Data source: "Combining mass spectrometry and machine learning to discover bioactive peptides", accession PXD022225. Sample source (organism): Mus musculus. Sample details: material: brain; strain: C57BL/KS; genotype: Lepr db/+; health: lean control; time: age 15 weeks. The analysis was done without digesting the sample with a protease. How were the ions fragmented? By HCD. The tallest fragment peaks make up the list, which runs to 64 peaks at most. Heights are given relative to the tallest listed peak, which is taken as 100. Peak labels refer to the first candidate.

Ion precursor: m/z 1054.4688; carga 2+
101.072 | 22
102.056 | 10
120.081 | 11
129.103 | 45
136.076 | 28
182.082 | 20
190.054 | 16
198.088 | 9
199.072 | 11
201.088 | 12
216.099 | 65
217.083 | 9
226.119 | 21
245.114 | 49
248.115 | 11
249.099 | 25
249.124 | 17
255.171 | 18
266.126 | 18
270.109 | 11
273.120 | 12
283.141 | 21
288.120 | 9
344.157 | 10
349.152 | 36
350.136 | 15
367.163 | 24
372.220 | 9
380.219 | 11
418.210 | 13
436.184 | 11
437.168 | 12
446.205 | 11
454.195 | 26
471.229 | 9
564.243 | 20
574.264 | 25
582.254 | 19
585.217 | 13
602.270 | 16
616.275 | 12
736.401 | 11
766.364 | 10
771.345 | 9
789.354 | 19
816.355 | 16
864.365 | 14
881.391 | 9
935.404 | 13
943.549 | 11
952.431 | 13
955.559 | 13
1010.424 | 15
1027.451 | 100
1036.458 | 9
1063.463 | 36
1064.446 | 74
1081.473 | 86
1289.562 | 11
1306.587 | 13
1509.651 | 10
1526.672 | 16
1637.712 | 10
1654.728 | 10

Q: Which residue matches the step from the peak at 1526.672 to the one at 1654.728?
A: Subtraction gives 128.056, which matches the residue mass of glutamine (Q) (128.059).

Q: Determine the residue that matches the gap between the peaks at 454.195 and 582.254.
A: Spacing 128.059 -> glutamine (Q), residue mass 128.059.

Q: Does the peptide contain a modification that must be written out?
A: No, none.

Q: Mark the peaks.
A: {"101.072": "a1", "102.056": "immonium E", "120.081": "immonium F", "136.076": "immonium Y", "182.082": "y1", "198.088": "internal-QS-18", "201.088": "internal-AE", "216.099": "internal-QS", "226.119": "internal-PQ", "248.115": "b2-18", "249.099": "b2-17", "266.126": "b2", "273.120": "internal-SQG", "283.141": "internal-PAN", "344.157": "internal-QSQ", "349.152": "y3-18", "350.136": "y3-17", "367.163": "y3", "436.184": "y4-18", "437.168": "y4-17", "446.205": "internal-PQGY", "454.195": "y4", "564.243": "y5-18", "574.264": "internal-PQGYQ", "582.254": "y5", "602.270": "b6-17", "616.275": "internal-PANAFD", "766.364": "b7", "864.365": "b8-17", "881.391": "b8", "952.431": "b9", "1010.424": "y9-17", "1027.451": "y9", "1063.463": "b10-18", "1064.446": "b10-17", "1081.473": "b10", "1289.562": "b12-17", "1306.587": "b12", "1509.651": "b14-17", "1526.672": "b14", "1637.712": "b15-17", "1654.728": "b15"}

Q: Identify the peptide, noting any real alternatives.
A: QHPANAFDAEPQGYQSQGY 99%

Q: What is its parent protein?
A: Synaptogyrin-1 (Syngr1, O55100), residues 216 to 234.

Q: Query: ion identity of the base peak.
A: Peak at m/z 1027.451, assigned y9: the last 9 residues (PQGYQSQGY), charge 1+.

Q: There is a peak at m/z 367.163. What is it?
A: The peak at m/z 367.163 is assigned to y3, which represents the last 3 residues (QGY), charge 1+.

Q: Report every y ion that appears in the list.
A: y1, y3, y4, y5 and y9.